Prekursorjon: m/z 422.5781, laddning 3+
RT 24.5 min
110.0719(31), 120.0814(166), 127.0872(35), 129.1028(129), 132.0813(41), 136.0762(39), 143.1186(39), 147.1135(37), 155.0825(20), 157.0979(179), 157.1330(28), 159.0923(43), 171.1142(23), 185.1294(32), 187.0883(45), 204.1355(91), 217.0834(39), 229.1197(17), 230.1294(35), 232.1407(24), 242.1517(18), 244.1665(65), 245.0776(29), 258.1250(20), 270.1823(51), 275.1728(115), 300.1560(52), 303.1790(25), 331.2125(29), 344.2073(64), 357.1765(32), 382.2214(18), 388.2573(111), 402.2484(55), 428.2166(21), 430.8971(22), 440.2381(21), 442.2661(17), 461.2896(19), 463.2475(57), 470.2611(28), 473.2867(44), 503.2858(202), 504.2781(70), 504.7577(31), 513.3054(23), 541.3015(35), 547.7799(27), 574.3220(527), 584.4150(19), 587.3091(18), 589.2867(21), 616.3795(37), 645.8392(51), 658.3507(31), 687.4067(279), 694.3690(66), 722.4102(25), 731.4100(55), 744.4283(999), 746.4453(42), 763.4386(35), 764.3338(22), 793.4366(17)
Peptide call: HPLLFGGAAAVGR - fairly confident
Modified residues: none; Error: +6.7 ppm; Cleavages seen: 7 of 12; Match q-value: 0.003; From protein: Lactate utilization protein (C3Y92_12615, A0A4V0YQZ5); Position in protein: 405-417
Assignments: 110.0719 [imm. H] | 120.0814 [imm. F] | 232.1407 [y2] | 331.2125 [y3] | 402.2484 [y4] | 461.2896 [b4] | 473.2867 [y5] | 658.3507 [y8] | 722.4102 [b7] | 793.4366 [b8]
Further peaks fit a co-eluting peptide: VGLADLAGK (2+), giving 147.1135 [y1] | 157.0979 [b2] | 204.1355 [y2] | 270.1823 [b3] | 275.1728 [y3] | 388.2573 [y4] | 503.2858 [y5] | 574.3220 [y6] | 687.4067 [y7] | 744.4283 [y8]

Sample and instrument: Label-free proteomics of sulfate-reducing bacteria grown on different alcohols as electron donors, with lactate as a non-alcohol control, to identify the alcohol dehydrogenases and aldehyde oxidoreductases used. Desulfofundulus kuznetsovii TPOSR was grown on methanol, ethanol, propanediols, butanol, pentanol and heptanol, with and without cobalt and vitamin B12. Desulfofundulus australicum and Solidesulfovibrio carbinolicus were grown on methanol, ethanol and lactate, in biological triplicates. Sample conditions: material: cells; genotype: wild type; treatment: electron donor: methanol; dose: 20 mM; medium: sulfate basal medium with cobalt and vitamin B12; time: mid-exponential phase. Protein cleavage by trypsin. Instrument: Orbitrap Exploris 480, HCD.